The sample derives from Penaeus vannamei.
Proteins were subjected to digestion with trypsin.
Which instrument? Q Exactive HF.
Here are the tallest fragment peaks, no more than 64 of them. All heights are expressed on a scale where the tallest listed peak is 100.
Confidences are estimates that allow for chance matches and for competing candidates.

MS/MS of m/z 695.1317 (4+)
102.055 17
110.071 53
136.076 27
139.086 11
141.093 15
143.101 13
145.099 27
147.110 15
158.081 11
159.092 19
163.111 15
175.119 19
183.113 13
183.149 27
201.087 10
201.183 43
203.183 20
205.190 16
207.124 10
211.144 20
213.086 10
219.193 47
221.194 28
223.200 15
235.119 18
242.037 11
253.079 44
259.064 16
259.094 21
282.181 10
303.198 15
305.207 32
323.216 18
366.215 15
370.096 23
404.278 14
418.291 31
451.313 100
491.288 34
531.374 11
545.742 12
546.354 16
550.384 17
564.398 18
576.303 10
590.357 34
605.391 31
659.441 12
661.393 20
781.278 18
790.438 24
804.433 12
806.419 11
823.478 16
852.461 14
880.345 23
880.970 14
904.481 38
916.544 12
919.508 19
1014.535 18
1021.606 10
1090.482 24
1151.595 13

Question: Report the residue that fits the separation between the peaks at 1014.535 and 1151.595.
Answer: Taking the difference yields 137.060, in agreement with histidine (H), residue mass 137.059.

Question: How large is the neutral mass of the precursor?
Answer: 2776.498 Da, where the mass equals 4 times (m/z − 1.00728).

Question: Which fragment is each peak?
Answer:
mz,ion
102.055,imm(E)
110.071,imm(H)
136.076,imm(Y)
159.092,imm(W)
451.313,y1
491.288,b1
550.384,y2
576.303,y7 2+
590.357,b2
661.393,b3
790.438,b4
852.461,y12 2+
880.970,y13 2+
904.481,b5
1014.535,y6
1151.595,y7

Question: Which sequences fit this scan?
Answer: [+304.2054]-WVAENLGPTLLQHGYEDVK[+304.2054]
Certainty: almost certain, 99%
Other candidates: -

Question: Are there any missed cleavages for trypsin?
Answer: No.

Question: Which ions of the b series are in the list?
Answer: b1, b2, b3, b4 and b5.